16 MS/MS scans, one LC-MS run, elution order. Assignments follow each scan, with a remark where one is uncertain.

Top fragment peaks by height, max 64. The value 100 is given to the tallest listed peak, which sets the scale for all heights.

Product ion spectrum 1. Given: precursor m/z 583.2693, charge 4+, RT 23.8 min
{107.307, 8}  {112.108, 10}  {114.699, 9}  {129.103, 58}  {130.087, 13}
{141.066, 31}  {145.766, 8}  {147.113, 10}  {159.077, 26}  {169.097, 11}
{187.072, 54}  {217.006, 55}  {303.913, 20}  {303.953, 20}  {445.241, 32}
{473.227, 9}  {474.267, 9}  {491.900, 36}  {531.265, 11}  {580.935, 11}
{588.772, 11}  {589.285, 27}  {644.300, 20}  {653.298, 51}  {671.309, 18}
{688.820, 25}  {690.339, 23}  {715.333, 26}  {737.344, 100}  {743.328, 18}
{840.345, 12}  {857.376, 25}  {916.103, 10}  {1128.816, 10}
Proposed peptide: ADAGKDANNPAEN[+0.9840]GDAKTDQAQK, very strong
Precursor error: +2.7 ppm
Intensity explained: 73%
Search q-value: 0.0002
Organism: Mus musculus
Peak annotations:
147.113,y1+
474.267,y4+
589.285,y5+
690.339,y6+
445.241,y8++
531.265,y10++
588.772,y11++
653.298,y12++
688.820,y13++
737.344,y14++
491.900,y14+++
715.333,y21+++
187.072,b2+
743.328,b8+
857.376,b9+
129.103,y1-H2O+
130.087,y1-NH3+
644.300,y12-H2O++
840.345,b9-NH3+
159.077,a2+
169.097,int PA

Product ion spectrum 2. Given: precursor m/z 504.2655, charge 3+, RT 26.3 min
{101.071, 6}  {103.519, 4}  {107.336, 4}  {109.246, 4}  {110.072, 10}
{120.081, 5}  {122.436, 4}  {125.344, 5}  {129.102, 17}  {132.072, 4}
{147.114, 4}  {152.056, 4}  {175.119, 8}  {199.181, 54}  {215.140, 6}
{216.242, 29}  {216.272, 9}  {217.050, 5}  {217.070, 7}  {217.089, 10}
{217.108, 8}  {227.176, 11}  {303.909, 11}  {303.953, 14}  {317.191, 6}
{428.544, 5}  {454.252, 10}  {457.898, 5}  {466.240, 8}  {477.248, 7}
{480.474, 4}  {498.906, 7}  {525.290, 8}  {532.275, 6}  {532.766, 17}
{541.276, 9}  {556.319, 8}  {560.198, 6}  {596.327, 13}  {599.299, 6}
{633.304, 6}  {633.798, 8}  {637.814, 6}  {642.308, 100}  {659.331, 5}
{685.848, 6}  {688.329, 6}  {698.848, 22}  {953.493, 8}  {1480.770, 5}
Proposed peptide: LLSDQNDKAAHAAR as its M+1 isotope, very strong
Intensity explained: 59%
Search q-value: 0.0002
Organism: Mus musculus
Peak annotations:
175.119,y1+
317.191,y3+
454.252,y4+
525.290,y5+
596.327,y6+
953.493,y9+
477.248,y9++
541.276,y10++
642.308,y12++
428.544,y12+++
698.848,y13++
227.176,b2+
532.275,y10-H2O++
532.766,y10-NH3++
633.304,y12-H2O++
633.798,y12-NH3++
659.331,b13-H2O++
199.181,a2+
101.071,imm. Q
110.072,imm. H

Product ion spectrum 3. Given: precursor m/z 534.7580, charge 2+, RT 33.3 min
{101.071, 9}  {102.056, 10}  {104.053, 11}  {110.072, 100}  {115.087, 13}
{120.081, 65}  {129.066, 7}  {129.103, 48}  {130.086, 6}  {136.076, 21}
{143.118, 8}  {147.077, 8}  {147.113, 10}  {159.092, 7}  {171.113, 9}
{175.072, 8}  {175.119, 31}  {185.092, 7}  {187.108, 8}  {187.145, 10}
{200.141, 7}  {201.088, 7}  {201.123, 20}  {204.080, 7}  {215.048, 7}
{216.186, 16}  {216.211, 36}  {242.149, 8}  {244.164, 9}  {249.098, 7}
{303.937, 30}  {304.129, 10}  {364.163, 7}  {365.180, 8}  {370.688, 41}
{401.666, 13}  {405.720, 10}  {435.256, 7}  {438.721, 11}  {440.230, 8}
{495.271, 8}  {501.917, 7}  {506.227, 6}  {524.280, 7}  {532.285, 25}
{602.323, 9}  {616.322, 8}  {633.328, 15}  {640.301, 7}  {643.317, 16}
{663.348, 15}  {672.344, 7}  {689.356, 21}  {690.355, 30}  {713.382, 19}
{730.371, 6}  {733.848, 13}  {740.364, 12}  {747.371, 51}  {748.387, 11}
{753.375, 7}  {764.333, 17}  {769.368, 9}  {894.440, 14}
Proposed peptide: SSFGGTGGGSVR, very strong
Precursor error: +1.7 ppm
Intensity explained: 28%
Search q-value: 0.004
Organism: Mus musculus
Cleavage: one end was not made by the enzyme
Peak annotations:
175.119,y1+
532.285,y6+
633.328,y7+
690.355,y8+
747.371,y9+
894.440,y10+
175.072,b2+
672.344,y8-H2O+
365.180,y9-H2O++
438.721,y10-H2O++
304.129,b3-H2O+
147.077,a2+
120.081,imm. F

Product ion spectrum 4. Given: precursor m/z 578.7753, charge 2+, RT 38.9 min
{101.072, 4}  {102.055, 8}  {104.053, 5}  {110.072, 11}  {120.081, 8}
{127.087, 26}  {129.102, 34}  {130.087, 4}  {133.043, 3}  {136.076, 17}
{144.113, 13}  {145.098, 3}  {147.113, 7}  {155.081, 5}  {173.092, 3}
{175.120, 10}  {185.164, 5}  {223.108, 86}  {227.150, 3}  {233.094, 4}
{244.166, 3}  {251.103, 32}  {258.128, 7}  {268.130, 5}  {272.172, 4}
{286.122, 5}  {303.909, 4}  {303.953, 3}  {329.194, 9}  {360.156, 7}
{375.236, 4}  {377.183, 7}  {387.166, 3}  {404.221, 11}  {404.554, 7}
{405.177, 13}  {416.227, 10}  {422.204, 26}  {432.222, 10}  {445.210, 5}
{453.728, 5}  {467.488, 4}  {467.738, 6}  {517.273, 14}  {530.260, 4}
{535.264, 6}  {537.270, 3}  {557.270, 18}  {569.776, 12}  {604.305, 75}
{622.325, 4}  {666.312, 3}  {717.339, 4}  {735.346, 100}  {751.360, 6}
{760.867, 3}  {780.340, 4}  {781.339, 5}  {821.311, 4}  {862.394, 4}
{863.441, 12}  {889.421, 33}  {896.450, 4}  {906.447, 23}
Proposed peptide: SYK[+43.0058]MSTSGPR, strong
Precursor error: +1.5 ppm
Intensity explained: 66%
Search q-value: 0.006
Organism: Mus musculus
Peak annotations:
175.120,y1+
272.172,y2+
329.194,y3+
416.227,y4+
517.273,y5+
604.305,y6+
735.346,y7+
906.447,y8+
453.728,y8++
535.264,y9++
251.103,b2+
422.204,b3+
717.339,y7-H2O+
889.421,y8-NH3+
445.210,y8-NH3++
233.094,b2-H2O+
405.177,b3-NH3+
223.108,a2+
569.776,p-H2O++
127.087,int GP-CO
155.081,int GP
104.053,imm. M
136.076,imm. Y

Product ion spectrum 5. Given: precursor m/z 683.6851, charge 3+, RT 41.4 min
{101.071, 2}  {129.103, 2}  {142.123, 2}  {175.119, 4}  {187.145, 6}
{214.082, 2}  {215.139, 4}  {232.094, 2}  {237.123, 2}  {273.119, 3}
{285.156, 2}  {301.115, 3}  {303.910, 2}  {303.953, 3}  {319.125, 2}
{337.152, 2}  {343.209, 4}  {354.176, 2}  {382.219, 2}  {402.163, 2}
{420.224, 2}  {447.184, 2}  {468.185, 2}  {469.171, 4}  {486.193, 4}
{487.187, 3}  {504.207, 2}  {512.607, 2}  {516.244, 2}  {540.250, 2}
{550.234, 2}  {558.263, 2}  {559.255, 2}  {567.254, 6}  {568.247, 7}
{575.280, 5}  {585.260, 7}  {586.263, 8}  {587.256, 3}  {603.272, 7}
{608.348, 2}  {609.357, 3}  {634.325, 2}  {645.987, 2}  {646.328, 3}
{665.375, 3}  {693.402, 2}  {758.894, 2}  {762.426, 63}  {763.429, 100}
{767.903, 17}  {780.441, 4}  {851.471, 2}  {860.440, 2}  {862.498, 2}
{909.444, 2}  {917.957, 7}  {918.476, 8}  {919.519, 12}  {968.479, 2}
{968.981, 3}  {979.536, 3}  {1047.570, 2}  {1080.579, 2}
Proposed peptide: ITN[+0.9840]GQPQQTTGAASGGYIKR, very strong
Precursor error: +2.3 ppm
Intensity explained: 37%
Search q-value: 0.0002
Organism: Mus musculus
Peak annotations:
175.119,y1+
693.402,y6+
780.441,y7+
851.471,y8+
979.536,y10+
1080.579,y11+
767.903,y15++
860.440,y17++
917.957,y18++
968.479,y19++
645.987,y19+++
215.139,b2+
762.426,y7-H2O+
758.894,y15-H2O++
909.444,y18-NH3++
187.145,a2+
273.119,int ASGG
301.115,int N[+0.9840]GQ
354.176,int QPQ
402.163,int TN[+0.9840]GQ
101.071,imm. Q
968.981,y19++ M+1

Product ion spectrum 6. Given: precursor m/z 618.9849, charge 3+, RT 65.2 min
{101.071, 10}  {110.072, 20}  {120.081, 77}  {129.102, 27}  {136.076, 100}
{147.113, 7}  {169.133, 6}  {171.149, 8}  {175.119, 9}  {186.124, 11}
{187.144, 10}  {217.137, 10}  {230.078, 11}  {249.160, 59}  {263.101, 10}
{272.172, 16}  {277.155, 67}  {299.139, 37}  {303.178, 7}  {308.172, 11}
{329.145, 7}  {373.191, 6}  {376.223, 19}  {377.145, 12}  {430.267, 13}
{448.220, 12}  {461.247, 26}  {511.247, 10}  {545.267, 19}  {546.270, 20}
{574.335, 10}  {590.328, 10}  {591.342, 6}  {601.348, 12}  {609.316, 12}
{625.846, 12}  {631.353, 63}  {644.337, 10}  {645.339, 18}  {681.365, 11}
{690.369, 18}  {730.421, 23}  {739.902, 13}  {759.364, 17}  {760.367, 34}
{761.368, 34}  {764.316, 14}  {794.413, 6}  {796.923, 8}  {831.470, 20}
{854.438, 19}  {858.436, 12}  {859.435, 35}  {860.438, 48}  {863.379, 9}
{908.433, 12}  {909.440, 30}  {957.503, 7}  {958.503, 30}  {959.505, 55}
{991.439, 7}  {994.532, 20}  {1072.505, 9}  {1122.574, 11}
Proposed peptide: FN[+0.9840]NVEAGKYTVGLGQTR, very strong
Precursor error: +3.1 ppm
Intensity explained: 36%
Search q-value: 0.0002
Organism: Mus musculus
Peak annotations:
175.119,y1+
461.247,y4+
574.335,y5+
631.353,y6+
730.421,y7+
831.470,y8+
994.532,y9+
590.328,y11++
625.846,y12++
690.369,y13++
739.902,y14++
796.923,y15++
854.438,y16++
263.101,b2+
377.145,b3+
681.365,y13-H2O++
329.145,int N[+0.9840]NV
101.071,imm. Q
120.081,imm. F
136.076,imm. Y

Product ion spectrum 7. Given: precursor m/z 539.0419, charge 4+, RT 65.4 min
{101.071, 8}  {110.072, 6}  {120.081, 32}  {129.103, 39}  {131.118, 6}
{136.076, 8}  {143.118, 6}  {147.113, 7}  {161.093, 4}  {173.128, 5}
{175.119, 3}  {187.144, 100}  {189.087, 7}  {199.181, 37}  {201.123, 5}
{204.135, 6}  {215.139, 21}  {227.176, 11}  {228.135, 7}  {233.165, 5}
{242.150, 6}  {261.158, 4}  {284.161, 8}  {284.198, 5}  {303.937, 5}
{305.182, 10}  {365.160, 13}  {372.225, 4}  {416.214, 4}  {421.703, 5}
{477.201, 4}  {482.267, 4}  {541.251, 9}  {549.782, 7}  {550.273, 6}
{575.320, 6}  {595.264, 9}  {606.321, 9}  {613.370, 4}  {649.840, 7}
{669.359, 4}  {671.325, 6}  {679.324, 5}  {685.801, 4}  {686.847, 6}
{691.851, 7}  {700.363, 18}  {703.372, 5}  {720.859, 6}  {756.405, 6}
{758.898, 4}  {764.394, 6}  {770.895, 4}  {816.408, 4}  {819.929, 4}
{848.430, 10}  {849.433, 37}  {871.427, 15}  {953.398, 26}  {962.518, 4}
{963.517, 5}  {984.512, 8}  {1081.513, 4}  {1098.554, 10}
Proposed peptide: IQSGKVVVFIKPTC[+57.0215]PYC[+57.0215]R as its M+1 isotope, strong
Intensity explained: 19%
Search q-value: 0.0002
Peak annotations:
175.119,y1+
595.264,y4+
953.398,y7+
477.201,y7++
541.251,y8++
671.325,y10++
720.859,y11++
819.929,y13++
242.150,b2+
613.370,b6+
101.071,imm. Q
120.081,imm. F
136.076,imm. Y

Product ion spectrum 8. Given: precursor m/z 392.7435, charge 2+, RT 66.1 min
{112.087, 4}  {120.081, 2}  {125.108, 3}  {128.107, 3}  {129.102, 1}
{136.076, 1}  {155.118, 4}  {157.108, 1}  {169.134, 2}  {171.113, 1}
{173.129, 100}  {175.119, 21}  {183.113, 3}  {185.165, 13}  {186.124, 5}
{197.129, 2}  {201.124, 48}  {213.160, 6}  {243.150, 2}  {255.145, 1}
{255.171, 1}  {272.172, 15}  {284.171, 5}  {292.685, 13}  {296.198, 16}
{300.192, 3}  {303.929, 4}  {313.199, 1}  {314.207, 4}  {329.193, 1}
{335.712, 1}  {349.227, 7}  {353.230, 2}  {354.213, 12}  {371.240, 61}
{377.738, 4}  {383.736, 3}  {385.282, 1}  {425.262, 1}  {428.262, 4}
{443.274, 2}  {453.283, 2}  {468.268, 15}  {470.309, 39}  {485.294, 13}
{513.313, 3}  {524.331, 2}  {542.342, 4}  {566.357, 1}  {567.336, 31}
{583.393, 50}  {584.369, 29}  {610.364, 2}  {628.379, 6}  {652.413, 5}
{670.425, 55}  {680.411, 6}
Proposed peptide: [+43.0058]-AKKAAPR, weak; else NKKAAPR, very weak
Another sequence also explains some of the peaks.
Peak annotations for the first candidate:
175.119,y1+
272.172,y2+
542.342,y5+
371.240,b3+
513.313,b5+
610.364,b6+
157.108,y1-H2O+
255.145,y2-NH3+
353.230,b3-H2O+
354.213,b3-NH3+
383.736,p-H2O++
112.087,imm. R-NH3

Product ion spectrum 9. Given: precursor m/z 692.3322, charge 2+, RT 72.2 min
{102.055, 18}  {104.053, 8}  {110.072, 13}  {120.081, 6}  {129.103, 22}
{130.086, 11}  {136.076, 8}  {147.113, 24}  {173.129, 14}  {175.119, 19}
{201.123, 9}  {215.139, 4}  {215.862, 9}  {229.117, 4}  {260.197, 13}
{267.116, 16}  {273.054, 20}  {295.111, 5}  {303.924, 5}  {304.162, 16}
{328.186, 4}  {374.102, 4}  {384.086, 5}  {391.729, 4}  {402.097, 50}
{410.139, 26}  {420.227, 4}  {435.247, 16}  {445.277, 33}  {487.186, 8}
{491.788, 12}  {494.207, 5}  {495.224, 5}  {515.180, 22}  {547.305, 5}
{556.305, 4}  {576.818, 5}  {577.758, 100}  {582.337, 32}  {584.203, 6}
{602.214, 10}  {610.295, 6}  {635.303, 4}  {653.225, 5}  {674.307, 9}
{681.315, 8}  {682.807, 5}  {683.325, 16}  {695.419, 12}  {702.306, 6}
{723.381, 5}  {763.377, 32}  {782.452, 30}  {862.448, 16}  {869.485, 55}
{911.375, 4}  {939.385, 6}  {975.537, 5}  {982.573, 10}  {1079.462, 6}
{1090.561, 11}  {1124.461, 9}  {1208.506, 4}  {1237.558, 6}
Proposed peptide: C[+39.9949]EELSSLHGQLK, moderate
Peak annotations:
147.113,y1+
260.197,y2+
445.277,y4+
582.337,y5+
695.419,y6+
782.452,y7+
391.729,y7++
869.485,y8+
435.247,y8++
982.573,y9+
491.788,y9++
556.305,y10++
273.054,b2+
402.097,b3+
515.180,b4+
602.214,b5+
939.385,b8+
1124.461,b10+
1237.558,b11+
129.103,y1-H2O+
130.086,y1-NH3+
547.305,y10-H2O++
384.086,b3-H2O+
584.203,b5-H2O+
374.102,a3+
487.186,a4+
683.325,p-H2O++
173.129,int LS-CO
201.123,int LS
102.055,imm. E
110.072,imm. H

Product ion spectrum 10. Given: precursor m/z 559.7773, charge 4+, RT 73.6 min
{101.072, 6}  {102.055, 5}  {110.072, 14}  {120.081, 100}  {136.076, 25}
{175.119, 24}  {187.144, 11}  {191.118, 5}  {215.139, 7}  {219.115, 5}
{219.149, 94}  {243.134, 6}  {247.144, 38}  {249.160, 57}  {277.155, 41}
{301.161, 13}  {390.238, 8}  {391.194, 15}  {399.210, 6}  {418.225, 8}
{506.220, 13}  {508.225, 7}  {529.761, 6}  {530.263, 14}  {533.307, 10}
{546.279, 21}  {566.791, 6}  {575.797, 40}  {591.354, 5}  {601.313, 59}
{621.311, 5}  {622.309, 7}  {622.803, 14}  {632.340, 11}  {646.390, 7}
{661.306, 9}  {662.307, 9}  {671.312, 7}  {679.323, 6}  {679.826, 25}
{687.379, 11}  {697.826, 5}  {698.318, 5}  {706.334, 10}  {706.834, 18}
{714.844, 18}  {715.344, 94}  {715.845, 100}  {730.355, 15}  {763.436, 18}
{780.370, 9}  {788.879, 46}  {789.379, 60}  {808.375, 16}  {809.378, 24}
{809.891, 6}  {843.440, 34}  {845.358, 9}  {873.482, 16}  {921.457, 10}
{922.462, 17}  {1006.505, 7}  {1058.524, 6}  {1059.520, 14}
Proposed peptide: IRELEGHISDLQED[-18.0106]LDSER, very weak; else IRELEGHISDLQE[-18.0106]DLDSER, very weak
The peaks do not settle the modification site.
Peak annotations for the first candidate:
175.119,y1+
391.194,y3+
506.220,y4+
845.358,y7+
418.225,b7++
575.797,b10++
632.340,b11++
698.318,y6-H2O+
191.118,b3-H2O++
566.791,b10-H2O++
101.072,imm. Q
102.055,imm. E
110.072,imm. H

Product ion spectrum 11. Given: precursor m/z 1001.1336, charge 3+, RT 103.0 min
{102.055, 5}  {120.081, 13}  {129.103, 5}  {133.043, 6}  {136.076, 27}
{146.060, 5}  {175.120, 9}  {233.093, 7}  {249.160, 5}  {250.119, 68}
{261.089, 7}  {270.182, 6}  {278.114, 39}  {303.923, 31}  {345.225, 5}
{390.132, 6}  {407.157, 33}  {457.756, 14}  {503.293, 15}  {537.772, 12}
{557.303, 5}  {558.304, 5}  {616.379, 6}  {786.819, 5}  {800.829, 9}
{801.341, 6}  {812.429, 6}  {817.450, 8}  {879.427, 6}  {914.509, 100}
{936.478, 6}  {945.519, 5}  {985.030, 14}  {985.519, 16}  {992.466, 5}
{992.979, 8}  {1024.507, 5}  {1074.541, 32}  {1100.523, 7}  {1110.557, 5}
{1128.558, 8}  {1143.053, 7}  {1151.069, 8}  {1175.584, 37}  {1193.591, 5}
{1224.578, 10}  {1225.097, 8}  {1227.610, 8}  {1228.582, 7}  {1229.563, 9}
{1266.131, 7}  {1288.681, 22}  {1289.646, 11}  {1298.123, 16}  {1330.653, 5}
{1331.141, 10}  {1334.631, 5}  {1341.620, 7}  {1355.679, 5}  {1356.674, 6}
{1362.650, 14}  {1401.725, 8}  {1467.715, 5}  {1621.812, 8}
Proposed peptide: NYEFM[+15.9949]W[+31.9898]NPHLGYILTC[+57.0215]PSNLGTGLR, strong
Precursor error: -3.6 ppm
Intensity explained: 70%
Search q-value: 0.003
Organism: Mus musculus
Peak annotations:
175.120,y1+
345.225,y3+
503.293,y5+
616.379,y6+
817.450,y8+
914.509,y9+
457.756,y9++
1074.541,y10+
537.772,y10++
1175.584,y11+
1288.681,y12+
1401.725,y13+
1621.812,y15+
936.478,y17++
985.030,y18++
1151.069,y20++
1224.578,y21++
1298.123,y22++
1362.650,y23++
278.114,b2+
407.157,b3+
800.829,b12++
1266.131,y22-CH4SO++
1330.653,y23-CH4SO++
261.089,b2-NH3+
390.132,b3-NH3+
250.119,a2+
102.055,imm. E
120.081,imm. F
133.043,imm. C(cam)
136.076,imm. Y

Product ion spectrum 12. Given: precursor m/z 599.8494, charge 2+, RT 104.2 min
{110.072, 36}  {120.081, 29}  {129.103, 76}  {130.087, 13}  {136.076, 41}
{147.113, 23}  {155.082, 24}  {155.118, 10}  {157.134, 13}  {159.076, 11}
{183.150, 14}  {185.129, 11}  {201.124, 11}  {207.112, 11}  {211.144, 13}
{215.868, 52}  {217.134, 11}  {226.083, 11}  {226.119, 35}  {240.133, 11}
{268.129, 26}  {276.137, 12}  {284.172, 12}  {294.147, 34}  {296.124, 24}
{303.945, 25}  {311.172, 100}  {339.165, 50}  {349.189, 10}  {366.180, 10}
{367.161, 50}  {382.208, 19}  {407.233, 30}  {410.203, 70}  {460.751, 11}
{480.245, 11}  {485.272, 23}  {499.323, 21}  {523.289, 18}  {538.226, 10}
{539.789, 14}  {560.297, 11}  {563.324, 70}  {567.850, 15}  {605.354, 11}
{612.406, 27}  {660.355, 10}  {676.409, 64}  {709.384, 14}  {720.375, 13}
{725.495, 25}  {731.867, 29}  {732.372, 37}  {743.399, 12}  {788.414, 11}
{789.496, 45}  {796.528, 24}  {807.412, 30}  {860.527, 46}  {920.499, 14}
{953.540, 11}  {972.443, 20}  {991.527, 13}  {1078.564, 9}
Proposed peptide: AD[-18.0106]GLAILGVLM[+15.9949]K, strong
Precursor error: +4.3 ppm
Intensity explained: 51%
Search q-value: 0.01
Peak annotations:
147.113,y1+
294.147,y2+
407.233,y3+
563.324,y5+
676.409,y6+
789.496,y7+
860.527,y8+
226.083,b3+
339.165,b4+
410.203,b5+
523.289,b6+
129.103,y1-H2O+
130.087,y1-NH3+
276.137,y2-H2O+
499.323,y5-CH4SO+
612.406,y6-CH4SO+
725.495,y7-CH4SO+
796.528,y8-CH4SO+
311.172,a4+
382.208,a5+
567.850,p-CH4SO++
268.129,int D[-18.0106]GL

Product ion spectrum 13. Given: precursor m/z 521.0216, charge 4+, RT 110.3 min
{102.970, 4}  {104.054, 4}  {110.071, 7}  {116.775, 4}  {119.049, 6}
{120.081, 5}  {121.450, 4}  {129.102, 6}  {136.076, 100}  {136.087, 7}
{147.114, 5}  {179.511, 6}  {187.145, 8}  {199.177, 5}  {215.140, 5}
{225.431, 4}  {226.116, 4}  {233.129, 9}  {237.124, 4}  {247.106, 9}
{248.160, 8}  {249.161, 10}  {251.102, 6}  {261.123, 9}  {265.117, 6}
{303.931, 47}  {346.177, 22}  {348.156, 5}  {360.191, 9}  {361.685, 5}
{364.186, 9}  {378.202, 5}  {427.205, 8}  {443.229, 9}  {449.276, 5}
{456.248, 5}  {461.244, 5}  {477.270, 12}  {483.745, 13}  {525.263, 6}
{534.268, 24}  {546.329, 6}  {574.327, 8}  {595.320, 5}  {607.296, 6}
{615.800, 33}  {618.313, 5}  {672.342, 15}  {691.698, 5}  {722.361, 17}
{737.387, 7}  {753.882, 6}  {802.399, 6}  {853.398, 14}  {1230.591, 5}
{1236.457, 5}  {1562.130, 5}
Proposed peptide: YSLLPYLYTLMHEAHTK as its M+1 isotope, very strong
Intensity explained: 72%
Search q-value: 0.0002
Organism: Mus musculus
Peak annotations:
147.114,y1+
248.160,y2+
722.361,y6+
361.685,y6++
853.398,y7+
427.205,y7++
483.745,y8++
534.268,y9++
1230.591,y10+
615.800,y10++
672.342,y11++
753.882,y12++
802.399,y13++
251.102,b2+
364.186,b3+
477.270,b4+
574.327,b5+
737.387,b6+
129.102,y1-H2O+
525.263,y9-H2O++
346.177,b3-H2O+
449.276,a4+
546.329,a5+
187.145,int TL-CO
215.140,int TL
233.129,int PY-CO
237.124,int YT-CO
247.106,int YT-H2O
261.123,int PY
265.117,int YT
360.191,int LYT-H2O
378.202,int LYT
104.054,imm. M
110.071,imm. H
136.076,imm. Y

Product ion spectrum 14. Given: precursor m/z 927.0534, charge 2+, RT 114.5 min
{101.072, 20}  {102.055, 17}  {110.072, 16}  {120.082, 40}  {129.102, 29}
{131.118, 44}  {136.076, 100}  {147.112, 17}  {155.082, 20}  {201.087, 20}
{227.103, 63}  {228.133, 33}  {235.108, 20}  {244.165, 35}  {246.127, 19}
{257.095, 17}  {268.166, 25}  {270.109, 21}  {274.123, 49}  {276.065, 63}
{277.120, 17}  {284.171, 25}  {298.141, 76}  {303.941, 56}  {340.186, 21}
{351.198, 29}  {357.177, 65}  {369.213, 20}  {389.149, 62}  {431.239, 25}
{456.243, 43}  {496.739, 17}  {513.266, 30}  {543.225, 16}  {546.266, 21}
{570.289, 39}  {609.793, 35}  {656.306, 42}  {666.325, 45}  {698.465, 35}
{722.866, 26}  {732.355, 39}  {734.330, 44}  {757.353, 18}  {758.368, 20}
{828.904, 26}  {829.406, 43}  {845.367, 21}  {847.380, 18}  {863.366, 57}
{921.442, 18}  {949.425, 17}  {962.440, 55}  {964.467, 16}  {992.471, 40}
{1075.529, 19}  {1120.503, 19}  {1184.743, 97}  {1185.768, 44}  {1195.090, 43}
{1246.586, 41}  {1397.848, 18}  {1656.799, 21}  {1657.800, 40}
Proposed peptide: [+43.0058]-IAEVGGVPYLLPLVNKK, strong
Precursor error: +5.4 ppm
Intensity explained: 22%
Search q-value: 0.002
Peak annotations:
147.112,y1+
1184.743,y10+
1397.848,y13+
228.133,b2+
357.177,b3+
456.243,b4+
513.266,b5+
570.289,b6+
129.102,a1+
102.055,imm. E
136.076,imm. Y

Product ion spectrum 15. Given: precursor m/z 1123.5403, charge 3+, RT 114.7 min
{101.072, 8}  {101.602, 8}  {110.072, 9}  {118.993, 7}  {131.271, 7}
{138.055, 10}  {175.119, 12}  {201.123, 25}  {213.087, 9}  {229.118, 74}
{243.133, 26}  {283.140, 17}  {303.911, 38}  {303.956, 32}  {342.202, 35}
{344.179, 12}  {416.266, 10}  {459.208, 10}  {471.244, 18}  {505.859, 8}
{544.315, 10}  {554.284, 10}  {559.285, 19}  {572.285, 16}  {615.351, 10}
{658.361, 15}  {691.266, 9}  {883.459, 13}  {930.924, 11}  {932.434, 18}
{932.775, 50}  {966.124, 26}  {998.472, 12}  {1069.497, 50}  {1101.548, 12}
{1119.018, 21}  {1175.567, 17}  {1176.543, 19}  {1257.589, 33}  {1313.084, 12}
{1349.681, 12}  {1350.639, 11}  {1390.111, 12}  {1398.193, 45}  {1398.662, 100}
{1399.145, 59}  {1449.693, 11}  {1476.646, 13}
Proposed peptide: DLLETPGQYLVYNGDLVEYDADHMAQLQR as its M+2 isotope, strong; else DLLETPGQ[+0.9840]YLVYNGDLVEYDADHMAQLQR as its M+1 isotope, very weak
Deamidation and a 13C precursor both add about 1 Da.
Intensity explained: 41%
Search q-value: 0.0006
Organism: Mus musculus
Peak annotations for the first candidate:
175.119,y1+
416.266,y3+
544.315,y4+
615.351,y5+
883.459,y7+
998.472,y8+
1476.646,y12+
930.924,y16++
1069.497,y18++
1119.018,y19++
1175.567,y20++
229.118,b2+
342.202,b3+
471.244,b4+
572.285,b5+
554.284,b5-H2O+
201.123,a2+
283.140,int PGQ
344.179,int LET
559.285,int PGQYL
101.072,imm. Q
110.072,imm. H

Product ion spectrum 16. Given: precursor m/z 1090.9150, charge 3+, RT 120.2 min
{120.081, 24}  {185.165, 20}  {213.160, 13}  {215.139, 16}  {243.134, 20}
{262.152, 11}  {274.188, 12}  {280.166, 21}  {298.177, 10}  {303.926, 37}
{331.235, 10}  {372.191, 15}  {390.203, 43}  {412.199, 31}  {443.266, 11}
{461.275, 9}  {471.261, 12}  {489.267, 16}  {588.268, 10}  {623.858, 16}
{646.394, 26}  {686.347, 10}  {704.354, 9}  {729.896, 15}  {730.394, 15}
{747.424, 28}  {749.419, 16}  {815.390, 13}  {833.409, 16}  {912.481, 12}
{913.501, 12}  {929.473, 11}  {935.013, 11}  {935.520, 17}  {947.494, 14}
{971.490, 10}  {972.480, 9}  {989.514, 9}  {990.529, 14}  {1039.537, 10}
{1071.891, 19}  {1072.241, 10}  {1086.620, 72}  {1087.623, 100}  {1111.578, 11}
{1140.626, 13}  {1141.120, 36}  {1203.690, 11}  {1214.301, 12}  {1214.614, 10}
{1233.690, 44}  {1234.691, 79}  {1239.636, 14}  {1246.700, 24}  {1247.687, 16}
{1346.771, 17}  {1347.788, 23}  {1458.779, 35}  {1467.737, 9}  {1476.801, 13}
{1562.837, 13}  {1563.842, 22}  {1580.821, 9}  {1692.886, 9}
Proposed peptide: LVGSTADMTLPWQPVTLPDPEGFLTDKLVK as its M+2 isotope, weak
Peak annotations:
1246.700,y11+
623.858,y11++
1458.779,y13+
729.896,y13++
935.013,y17++
1140.626,y20++
1247.687,y22++
213.160,b2+
989.514,b10+
990.529,y18-NH3++
971.490,b10-H2O+
185.165,a2+
120.081,imm. F
730.394,y13++ M+1
935.520,y17++ M+1
1141.120,y20++ M+1

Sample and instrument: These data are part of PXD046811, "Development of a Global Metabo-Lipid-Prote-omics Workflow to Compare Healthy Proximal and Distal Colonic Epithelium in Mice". Sample from Mus musculus. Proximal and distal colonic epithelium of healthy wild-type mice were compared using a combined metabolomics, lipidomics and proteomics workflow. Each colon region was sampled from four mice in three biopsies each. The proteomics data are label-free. Experimental condition: genotype: wild type; health: healthy. The digest was prepared with trypsin. The spectra come from Q Exactive HF-X, and fragmentation was by HCD.